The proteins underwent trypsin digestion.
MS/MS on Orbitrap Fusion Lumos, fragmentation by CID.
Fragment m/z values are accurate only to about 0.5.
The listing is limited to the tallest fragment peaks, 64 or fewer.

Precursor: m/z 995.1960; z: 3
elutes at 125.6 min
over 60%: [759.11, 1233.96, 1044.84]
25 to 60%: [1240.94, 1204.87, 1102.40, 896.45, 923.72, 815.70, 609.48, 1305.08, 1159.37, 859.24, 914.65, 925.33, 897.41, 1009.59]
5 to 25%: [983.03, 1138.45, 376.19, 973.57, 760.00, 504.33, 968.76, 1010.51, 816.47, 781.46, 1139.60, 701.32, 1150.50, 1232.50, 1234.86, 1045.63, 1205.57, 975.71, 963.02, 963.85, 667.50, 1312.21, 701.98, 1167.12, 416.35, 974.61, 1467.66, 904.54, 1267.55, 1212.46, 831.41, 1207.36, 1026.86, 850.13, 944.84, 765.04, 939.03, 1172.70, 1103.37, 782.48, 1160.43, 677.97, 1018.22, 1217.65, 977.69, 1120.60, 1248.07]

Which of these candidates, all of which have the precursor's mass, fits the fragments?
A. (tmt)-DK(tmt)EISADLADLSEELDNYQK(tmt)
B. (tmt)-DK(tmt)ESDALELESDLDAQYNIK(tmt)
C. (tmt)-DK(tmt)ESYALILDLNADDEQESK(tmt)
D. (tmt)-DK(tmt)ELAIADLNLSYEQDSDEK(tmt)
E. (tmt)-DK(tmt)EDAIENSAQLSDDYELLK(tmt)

(A)

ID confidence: 0.99
Fragment matches: 376.19 is y1 | 416.35 is b3++ | 504.33 is y2 | 609.48 is b7++ | 667.50 is y3 | 677.97 is y9++ | 701.32 is b9++ | 759.11 is b10++ | 781.46 is y4 | 782.48 is y4 13C | 815.70 is b11++ | 831.41 is b3 | 850.13 is b12-H2O++ | 859.24 is b12++ | 896.45 is y5 | 897.41 is y5 13C | 914.65 is b13-H2O++ | 923.72 is b13++ | 1009.59 is y6 | 1010.51 is y6 13C | 1044.84 is b15++ | 1102.40 is b16++ or b6 | 1120.60 is y7-H2O | 1138.45 is y7 | 1139.60 is y7 13C | 1159.37 is b17++ | 1217.65 is b7 | 1240.94 is b18++ | 1267.55 is y8 | 1305.08 is b19++ | 1467.66 is y10